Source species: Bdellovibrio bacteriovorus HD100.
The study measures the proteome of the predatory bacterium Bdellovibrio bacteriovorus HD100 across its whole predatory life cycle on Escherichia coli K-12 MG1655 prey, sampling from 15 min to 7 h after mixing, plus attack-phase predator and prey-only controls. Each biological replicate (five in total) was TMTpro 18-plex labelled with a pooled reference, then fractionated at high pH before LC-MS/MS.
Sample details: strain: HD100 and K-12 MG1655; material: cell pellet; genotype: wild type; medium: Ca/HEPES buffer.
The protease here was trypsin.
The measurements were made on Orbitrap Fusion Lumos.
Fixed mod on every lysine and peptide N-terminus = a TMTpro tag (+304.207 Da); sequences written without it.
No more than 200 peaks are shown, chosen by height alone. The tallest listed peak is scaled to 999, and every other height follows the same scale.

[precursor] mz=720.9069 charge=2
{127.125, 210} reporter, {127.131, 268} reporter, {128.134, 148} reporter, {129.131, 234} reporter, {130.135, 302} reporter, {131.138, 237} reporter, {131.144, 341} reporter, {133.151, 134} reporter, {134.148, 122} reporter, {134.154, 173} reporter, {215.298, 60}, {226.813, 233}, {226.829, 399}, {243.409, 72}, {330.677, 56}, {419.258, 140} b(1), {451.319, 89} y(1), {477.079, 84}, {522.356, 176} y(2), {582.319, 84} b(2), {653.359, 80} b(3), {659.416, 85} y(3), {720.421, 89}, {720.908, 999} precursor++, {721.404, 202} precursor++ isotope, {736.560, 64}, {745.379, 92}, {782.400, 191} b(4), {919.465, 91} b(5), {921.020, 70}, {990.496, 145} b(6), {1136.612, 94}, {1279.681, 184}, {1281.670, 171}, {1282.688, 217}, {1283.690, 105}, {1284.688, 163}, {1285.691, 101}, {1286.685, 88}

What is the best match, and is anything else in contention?
NYAEHAK (99%)

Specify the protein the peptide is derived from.
Fumarylacetoacetase-like C-terminal domain-containing protein (Bd1253, Q6MNK0), residues 11 to 17.